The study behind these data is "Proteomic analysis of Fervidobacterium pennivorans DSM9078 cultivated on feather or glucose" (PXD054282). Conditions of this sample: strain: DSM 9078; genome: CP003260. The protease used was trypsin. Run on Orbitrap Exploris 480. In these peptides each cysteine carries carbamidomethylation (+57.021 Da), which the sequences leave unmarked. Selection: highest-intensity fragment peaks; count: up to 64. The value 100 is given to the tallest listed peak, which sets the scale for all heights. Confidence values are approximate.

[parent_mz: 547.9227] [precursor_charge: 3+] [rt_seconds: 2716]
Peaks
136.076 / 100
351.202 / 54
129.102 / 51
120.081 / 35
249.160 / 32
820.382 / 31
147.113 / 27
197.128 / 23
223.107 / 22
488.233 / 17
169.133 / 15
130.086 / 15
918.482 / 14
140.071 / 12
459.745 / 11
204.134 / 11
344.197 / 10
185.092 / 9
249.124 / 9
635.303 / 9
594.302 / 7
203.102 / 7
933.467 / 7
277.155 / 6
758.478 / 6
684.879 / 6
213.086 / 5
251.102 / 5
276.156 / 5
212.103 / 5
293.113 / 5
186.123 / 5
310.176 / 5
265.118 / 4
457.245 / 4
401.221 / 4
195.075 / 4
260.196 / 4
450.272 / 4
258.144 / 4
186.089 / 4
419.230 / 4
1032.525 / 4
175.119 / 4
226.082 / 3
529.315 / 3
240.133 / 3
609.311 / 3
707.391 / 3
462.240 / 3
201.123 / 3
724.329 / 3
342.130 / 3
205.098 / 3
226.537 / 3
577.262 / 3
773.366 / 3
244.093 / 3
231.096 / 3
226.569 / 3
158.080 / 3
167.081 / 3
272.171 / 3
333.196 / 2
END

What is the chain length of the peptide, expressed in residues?
The peptide is 13 residues long.

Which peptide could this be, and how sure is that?
ETSYENPNIHFYK
Est. probability: 99%

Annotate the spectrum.
y1 at 147.113; y2 at 310.176; y3 at 457.245; y4 at 594.302; y5 at 707.391; y7 at 918.482; y7 2+ at 459.745; y8 at 1032.525; b2 at 231.096; y1-H2O at 129.102; y1-NH3 at 130.086; b2-H2O at 213.086; a2 at 203.102; internal PNIHF at 609.311; immonium F at 120.081; immonium Y at 136.076

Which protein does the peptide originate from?
Ketoreductase domain-containing protein (Ferpe_0221, H9UA29), residues 39 to 51.